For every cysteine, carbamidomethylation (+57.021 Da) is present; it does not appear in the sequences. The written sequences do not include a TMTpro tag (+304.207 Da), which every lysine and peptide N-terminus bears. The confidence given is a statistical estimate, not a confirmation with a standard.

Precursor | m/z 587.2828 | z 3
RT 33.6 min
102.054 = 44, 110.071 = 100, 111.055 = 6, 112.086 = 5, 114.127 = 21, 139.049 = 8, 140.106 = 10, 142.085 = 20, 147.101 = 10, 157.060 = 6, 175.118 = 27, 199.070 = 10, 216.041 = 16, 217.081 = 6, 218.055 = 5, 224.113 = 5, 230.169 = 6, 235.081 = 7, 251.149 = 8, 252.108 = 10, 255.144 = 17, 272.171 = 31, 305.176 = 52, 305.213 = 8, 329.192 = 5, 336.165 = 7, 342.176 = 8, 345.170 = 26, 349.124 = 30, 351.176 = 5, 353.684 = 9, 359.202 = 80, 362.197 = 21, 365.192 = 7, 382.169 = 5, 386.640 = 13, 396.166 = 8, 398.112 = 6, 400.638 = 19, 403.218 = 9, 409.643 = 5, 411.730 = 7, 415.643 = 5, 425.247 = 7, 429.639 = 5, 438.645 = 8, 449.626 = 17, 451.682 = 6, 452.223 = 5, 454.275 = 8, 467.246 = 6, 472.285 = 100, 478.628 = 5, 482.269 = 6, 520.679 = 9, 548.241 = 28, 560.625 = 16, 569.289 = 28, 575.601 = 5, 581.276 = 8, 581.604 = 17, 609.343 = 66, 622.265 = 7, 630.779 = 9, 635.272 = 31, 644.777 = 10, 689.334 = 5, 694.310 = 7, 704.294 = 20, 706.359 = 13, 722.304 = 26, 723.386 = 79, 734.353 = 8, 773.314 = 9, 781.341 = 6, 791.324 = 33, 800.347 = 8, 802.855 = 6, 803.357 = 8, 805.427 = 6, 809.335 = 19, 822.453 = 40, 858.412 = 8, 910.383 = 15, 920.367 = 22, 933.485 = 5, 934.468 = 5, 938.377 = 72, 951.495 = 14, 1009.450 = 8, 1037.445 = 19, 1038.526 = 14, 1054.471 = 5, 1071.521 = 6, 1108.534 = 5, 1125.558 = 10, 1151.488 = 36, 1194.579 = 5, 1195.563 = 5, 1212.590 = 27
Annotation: immonium E (102.054); immonium H (110.071); immonium R-NH3 (112.086); y1 (175.118); internal SE-H2O (199.070); immonium Y(ph) (216.041); internal SE (217.081); internal NH-CO (224.113); internal HL (251.149); internal NH (252.108); y2-NH3 (255.144); y2 (272.171); y5++ (305.176); tag ion (305.213); y3-NH3 (342.176); internal VNH (351.176); y6-NH3++ (353.684); y3 (359.202); y6++ (362.197); internal NHL (365.192); y7-NH3++ (403.218); y7++ (411.730); internal NHLS (452.223); y4-H2O (454.275); y8-H2O++ (467.246); y4 (472.285); b1 (548.241); precursor-H2O+++ (581.276); precursor-NH3+++ (581.604); y5 (609.343); b2 (635.272); b8++ (644.777); a3 (694.310); b3-H2O (704.294); y6-NH3 (706.359); b3 (722.304); y6 (723.386); a4 (781.341); b4-H2O (791.324); y7-NH3 (805.427); b4 (809.335); y7 (822.453); a5 (910.383); b5-H2O (920.367); y8-H2O (933.485); y8-NH3 (934.468); b5 (938.377); y8 (951.495); a6 (1009.450); b6 (1037.445); y9 (1038.526); y10-NH3 (1108.534); y10 (1125.558); b7 (1151.488); y11-H2O (1194.579); y11-NH3 (1195.563); y11 (1212.590)
Peptide matches:
  Y[Phospho]SSSEVNHLSPR [secure]
Modifications: phosphorylation on Y1; Molecular formula: C66[13C]7H116N19[15N]2O27P; Theoretical neutral mass: 1758.8263 Da; Matched intensity: 75%; Cleavages seen: 11 of 11; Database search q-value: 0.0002; Organism: Homo sapiens; Measured neutral mass: 1758.827 Da

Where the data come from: Sampled organism(s): Homo sapiens. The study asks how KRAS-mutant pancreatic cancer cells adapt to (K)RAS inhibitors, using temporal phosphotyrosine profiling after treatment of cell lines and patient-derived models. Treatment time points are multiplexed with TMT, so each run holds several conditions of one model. Peptides were generated by digestion with trypsin. The spectra come from Orbitrap Exploris 480, and fragmentation was by HCD.